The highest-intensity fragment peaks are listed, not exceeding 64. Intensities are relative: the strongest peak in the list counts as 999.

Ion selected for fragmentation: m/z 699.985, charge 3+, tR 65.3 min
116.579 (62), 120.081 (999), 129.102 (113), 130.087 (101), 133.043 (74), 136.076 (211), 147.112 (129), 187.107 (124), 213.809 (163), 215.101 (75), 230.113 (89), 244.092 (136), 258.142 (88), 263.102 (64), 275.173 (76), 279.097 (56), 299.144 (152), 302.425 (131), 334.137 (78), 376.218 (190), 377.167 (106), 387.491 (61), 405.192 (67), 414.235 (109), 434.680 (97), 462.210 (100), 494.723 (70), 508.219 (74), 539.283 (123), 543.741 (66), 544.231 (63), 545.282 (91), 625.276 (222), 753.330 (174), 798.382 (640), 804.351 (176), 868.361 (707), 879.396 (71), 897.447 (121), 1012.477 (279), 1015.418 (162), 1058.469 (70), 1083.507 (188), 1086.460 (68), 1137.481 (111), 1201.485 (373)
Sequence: RTM(+15.99)GYQDFADVVC(+57.02)YTQK [0.99]
Modifications: oxidation on M3 and carbamidomethylation on C13
Elemental formula: C90H136N24O30S2
Intensity explained: 82%
Bonds covered: 13 of 16
Source protein: Complement factor I (CFI, P05156)
Residues: 202-218
Precursor neutral mass: 2096.933 Da
Residues whose order the peaks leave open: R1-M3, V12-C13
Peak labels: y1 at 147.11, y2 at 275.17, y3 at 376.22, y4 at 539.28, y6 at 798.38, y7 at 897.45, y8 at 1012.48, y9 at 1083.51, b3 at 405.19, b4 at 462.21, b5 at 625.28, b6 at 753.33, b6(2+) at 377.17, b7 at 868.36, b7(2+) at 434.68, b8 at 1015.42, b8(2+) at 508.22, b9 at 1086.46, b9(2+) at 543.74, b10 at 1201.49, y1-H2O at 129.10, y1-NH3 at 130.09, y2-NH3 at 258.14, a9 at 1058.47, int. DV-CO at 187.11, int. DV at 215.10, int. TQ at 230.11, int. QD at 244.09, int. DF at 263.10, int. DFA at 334.14, immonium F at 120.08, immonium C(cam) at 133.04, immonium Y at 136.08

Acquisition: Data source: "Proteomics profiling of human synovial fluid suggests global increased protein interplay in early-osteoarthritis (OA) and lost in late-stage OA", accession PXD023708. In terms of species, the sample is from Homo sapiens. Hyaluronidase treatment, MARS Hu7 depletion, reduction/alkylation, ethanol precipitation, trypsin digestion, 30 kDa filter and C18 cleanup, iRT spike-in; EASY-nLC 1000 nano C18 125 min gradient on Q Exactive HF-X, DIA and DDA. Recorded for this sample: material: synovial fluid; clinical group: knee osteoarthritis. Protein cleavage by trypsin. Setup: Q Exactive HF-X, HCD.